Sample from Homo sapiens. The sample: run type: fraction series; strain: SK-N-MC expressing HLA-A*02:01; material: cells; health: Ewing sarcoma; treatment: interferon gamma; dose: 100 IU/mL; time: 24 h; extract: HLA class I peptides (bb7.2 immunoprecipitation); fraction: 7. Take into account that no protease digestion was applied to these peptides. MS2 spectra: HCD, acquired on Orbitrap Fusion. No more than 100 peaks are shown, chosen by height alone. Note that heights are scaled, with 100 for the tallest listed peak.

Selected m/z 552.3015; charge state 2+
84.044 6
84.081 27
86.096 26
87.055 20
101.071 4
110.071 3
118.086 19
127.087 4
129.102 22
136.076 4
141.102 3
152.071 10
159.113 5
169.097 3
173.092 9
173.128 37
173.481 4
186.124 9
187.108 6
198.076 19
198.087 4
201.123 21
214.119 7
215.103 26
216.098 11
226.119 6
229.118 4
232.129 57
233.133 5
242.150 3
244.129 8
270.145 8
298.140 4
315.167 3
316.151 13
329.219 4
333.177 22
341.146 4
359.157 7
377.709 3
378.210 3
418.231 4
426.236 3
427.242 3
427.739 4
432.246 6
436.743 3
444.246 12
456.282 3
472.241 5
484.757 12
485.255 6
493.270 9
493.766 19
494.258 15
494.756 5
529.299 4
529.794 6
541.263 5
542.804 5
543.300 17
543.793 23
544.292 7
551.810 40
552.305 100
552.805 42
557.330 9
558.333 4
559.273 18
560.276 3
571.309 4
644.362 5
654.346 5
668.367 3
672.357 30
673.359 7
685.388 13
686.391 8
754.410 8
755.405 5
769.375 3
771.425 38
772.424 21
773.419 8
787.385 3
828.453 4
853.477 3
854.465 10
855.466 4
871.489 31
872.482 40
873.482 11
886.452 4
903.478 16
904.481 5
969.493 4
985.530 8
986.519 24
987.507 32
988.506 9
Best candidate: SLDKDIVTNV
Estimated confidence: 99%
Calculated monoisotopic mass: 1102.5870 Da
Error: +1.3 ppm
Share of listed intensity explained: 64%
Backbone bonds with an ion: 8 of 9
From protein: Dihydropyrimidine dehydrogenase [NADP(+)] (DPYD, Q12882)
Taxon: Homo sapiens
Observed mass: 1102.588 Da
Residues whose order the peaks leave open: S1-L2
Labelled peaks:
84.081,imm. K-NH3
86.096,imm. L/I
87.055,imm. N
118.086,y1
173.128,a2
198.087,internal TN-H2O
201.123,b2
214.119,y2-H2O
215.103,y2-NH3
216.098,internal TN
229.118,internal LD
232.129,y2
233.133,y2+i
244.129,internal DK
298.140,b3-H2O
315.167,y3-H2O
316.151,b3
333.177,y3
359.157,internal DKD
426.236,b4-H2O
427.739,b8-H2O²⁺
432.246,y4
436.743,b8²⁺
444.246,b4
456.282,internal KDIV
472.241,internal LDKD
484.757,b9-H2O²⁺
485.255,b9-H2O²⁺+i
493.766,b9²⁺
541.263,b5-H2O
543.300,p-H2O²⁺
543.793,p-NH3²⁺
544.292,p-NH3²⁺+i
552.305,p²⁺
552.805,p²⁺+i
559.273,b5
560.276,b5+i
644.362,a6
654.346,b6-H2O
672.357,b6
673.359,b6+i
771.425,b7
772.424,b7+i
854.465,b8-H2O
855.466,b8-H2O+i
886.452,y8-NH3
903.478,y8
904.481,y8+i
969.493,b9-NH3
986.519,b9